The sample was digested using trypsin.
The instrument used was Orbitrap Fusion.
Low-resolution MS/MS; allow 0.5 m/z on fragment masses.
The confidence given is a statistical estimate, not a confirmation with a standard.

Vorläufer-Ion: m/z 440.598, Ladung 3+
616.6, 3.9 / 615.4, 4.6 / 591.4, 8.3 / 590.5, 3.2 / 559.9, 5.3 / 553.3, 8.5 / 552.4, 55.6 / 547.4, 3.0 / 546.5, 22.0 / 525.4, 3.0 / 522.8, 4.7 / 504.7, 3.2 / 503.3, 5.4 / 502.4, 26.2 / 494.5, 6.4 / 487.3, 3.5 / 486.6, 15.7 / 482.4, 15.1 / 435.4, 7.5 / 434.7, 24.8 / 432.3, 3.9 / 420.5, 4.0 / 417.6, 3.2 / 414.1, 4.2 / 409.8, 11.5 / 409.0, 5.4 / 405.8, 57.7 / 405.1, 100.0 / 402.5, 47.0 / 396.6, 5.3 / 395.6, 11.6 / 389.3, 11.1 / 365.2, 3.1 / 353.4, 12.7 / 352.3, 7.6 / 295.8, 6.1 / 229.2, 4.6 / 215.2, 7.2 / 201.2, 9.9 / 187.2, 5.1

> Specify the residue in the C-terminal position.
R = arginine.

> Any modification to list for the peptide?
No modifications to list.

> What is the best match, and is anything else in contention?
#1 DIKPHNILLTR (confidence 0.99)

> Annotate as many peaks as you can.
201.2 is a2; 229.2 is b2; 353.4 is b6^2+; 389.3 is y3; 402.5 is y10^3+; 409.8 is b7^2+; 434.7 is p-H2O^3+; 482.4 is y8^2+; 502.4 is y4; 503.3 is y4 isotope; 546.5 is y9^2+; 591.4 is b5; 615.4 is y5